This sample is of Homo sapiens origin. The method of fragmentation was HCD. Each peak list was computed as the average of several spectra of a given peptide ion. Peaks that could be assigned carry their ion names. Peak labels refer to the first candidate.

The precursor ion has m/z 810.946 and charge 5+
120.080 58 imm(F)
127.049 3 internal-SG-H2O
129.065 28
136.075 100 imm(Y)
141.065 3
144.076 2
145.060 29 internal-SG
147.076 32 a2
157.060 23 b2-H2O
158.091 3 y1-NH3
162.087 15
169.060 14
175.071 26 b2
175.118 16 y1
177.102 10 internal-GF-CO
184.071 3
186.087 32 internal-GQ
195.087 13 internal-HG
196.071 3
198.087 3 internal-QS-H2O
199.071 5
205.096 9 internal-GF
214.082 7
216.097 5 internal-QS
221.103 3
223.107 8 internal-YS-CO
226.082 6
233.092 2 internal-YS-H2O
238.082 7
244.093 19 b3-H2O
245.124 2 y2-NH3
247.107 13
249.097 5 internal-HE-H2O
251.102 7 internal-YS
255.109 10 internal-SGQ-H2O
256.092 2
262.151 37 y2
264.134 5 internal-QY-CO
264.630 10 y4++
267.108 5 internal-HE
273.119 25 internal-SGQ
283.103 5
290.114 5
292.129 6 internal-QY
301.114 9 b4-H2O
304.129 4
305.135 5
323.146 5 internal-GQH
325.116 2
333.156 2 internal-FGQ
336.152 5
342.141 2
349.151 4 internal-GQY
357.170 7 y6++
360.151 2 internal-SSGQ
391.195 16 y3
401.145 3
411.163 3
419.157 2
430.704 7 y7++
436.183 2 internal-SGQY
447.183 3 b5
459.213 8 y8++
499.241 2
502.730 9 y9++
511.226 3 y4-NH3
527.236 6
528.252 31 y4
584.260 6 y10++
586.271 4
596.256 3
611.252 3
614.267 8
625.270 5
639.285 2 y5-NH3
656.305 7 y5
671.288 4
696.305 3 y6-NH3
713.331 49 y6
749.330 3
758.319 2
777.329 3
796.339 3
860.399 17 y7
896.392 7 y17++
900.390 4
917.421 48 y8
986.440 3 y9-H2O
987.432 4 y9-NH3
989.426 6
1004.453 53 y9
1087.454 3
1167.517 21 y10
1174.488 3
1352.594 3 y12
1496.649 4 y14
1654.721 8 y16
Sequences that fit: {"SSSGQYSGFGQHGSGSGQSSGFGQHGTGSGQYSGFGQHESR": "90%"}
Formula: C167H236N56O64
Monoisotopic mass: 4049.6934 Da
Matched intensity: 80%